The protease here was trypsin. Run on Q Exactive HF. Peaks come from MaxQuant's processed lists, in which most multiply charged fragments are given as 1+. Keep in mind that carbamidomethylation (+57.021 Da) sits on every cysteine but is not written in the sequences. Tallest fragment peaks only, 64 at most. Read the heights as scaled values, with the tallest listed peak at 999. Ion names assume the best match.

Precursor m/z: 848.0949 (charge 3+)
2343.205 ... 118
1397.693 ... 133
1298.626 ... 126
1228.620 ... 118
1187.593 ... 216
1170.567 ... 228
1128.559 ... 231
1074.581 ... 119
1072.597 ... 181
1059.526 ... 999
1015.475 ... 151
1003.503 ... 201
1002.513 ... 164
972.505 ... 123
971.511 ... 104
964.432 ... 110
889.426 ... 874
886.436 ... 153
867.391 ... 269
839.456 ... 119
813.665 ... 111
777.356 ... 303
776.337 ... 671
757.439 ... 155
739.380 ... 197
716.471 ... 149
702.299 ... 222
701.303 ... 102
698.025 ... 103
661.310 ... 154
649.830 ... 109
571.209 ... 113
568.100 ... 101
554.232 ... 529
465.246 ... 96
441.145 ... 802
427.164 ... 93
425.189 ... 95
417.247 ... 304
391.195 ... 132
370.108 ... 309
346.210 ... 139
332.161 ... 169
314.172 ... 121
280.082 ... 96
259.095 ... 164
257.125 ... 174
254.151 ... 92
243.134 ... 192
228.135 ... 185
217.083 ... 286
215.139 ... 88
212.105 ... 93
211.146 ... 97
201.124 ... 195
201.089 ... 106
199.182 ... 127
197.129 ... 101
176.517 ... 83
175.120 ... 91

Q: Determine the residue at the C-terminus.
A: Lysine, K.

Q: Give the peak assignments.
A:
internal AE: 201.09
internal EL-CO: 215.14
internal VQ: 228.14
internal EL: 243.13
internal QQ: 257.13
b2+: 259.10
internal LAE: 314.17
y3+: 346.21
y4+: 417.25
b3-H2O+: 427.16
b5-H2O+: 571.21
y6+: 661.31
b6+: 702.30
y7+: 776.34
b8+: 886.44
y8+: 889.43
y9+: 1002.51
b9+: 1015.48
y10+: 1059.53
b10+: 1128.56
y11-NH3+: 1170.57
y11+: 1187.59
y12-NH3+: 1298.63
y13-NH3+: 1397.69

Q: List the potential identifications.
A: EEWSGLLAELVQQGLIDEDAAQK (confident)

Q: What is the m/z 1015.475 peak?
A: m/z 1015.475 is b9+: the first 9 residues (EEWSGLLAE), charge 1+.

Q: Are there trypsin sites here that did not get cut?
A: None present.